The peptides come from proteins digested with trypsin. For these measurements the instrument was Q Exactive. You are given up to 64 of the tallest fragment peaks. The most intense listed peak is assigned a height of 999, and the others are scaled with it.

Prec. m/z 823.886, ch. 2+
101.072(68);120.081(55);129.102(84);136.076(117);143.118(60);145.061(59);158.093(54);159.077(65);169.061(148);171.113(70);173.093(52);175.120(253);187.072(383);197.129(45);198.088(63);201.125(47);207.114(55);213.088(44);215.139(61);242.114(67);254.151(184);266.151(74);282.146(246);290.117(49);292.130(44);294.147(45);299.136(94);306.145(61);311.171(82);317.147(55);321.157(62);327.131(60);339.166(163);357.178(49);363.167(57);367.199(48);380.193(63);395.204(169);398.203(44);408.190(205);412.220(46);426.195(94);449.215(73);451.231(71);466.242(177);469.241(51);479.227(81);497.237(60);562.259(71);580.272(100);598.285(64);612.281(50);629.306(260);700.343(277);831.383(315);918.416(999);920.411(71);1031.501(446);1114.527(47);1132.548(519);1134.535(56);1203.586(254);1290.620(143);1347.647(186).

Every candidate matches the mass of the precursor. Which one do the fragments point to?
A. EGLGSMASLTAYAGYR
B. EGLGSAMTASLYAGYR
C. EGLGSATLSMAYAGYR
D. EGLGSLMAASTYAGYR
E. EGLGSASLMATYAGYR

C, sequence EGLGSATLSMAYAGYR. Counting the matched b and y ions gives 10 for A, 10 for B, 14 for C, 9 for D and 10 for E.

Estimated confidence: probable, 90%
Peak assignments: 136.076: imm. Y; 143.118: internal-GL-CO; 145.061: internal-GS; 158.093: y1-NH3; 159.077: a2; 169.061: b2-H2O; 171.113: internal-GL; 173.093: internal-AT; 175.120: y1; 187.072: b2; 197.129: internal-TL-H2O; 201.125: internal-LS; 215.139: internal-TL; 282.146: b3-H2O; 290.117: internal-SMA; 292.130: internal-YAG; 306.145: internal-AYA; 317.147: internal-GSAT; 321.157: y2-NH3; 339.166: b4-H2O; 357.178: b4; 363.167: internal-AYAG; 395.204: y3; 426.195: b5-H2O; 449.215: y4-NH3; 466.242: y4; 497.237: b6-H2O; 598.285: b7-H2O; 612.281: y5-NH3; 629.306: y5; 700.343: y6; 831.383: y7; 918.416: y8; 1031.501: y9; 1132.548: y10; 1203.586: y11; 1290.620: y12; 1347.647: y13